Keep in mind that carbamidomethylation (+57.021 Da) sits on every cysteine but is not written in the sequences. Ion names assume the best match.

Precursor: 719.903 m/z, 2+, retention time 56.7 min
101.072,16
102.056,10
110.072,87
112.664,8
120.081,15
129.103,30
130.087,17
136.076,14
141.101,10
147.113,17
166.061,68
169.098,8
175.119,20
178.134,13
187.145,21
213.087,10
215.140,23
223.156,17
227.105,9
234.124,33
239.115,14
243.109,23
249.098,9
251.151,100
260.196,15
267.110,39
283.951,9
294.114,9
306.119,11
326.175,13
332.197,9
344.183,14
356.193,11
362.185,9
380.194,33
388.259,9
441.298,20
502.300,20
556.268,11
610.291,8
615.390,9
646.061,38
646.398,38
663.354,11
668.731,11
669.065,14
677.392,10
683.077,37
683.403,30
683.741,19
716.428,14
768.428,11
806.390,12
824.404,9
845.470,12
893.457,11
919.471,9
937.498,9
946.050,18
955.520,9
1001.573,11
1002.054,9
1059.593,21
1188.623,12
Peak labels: 147.113 is y1; 260.196 is y2; 388.259 is y3; 502.300 is y4; 615.390 is y5; 716.428 is y6; 845.470 is y7; 1059.593 is y9; 663.354 is y11(2+); 251.151 is b2; 380.194 is b3; 362.185 is b6(2+); 824.404 is b7; 937.498 is b8; 129.103 is y1-H2O; 130.087 is y1-NH3; 806.390 is b7-H2O; 919.471 is b8-H2O; 223.156 is a2; 344.183 is int. ETI; 356.193 is int. INQ; 101.072 is imm Q; 102.056 is imm E; 110.072 is imm H
Sequence: IHETIETINQLK (0.99)
PTMs: none
Formula: C63H107N17O21
Calculated monoisotopic mass: 1437.7827 Da
Bond coverage: 10 of 11
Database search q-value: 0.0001
Protein match: SWI/SNF-related matrix-associated actin-dependent regulator of chromatin subfamily D member 1 (SMARCD1, Q96GM5)
Position in protein: 424-435
Precursor neutral mass: 1437.791 Da
Order not fixed by the main ion series: T4-I5

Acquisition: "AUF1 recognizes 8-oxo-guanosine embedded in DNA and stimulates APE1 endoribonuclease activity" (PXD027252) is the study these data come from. The sample was prepared from Homo sapiens. For digestion, trypsin was used. Peptides were fragmented with HCD and the spectra were recorded on Q Exactive.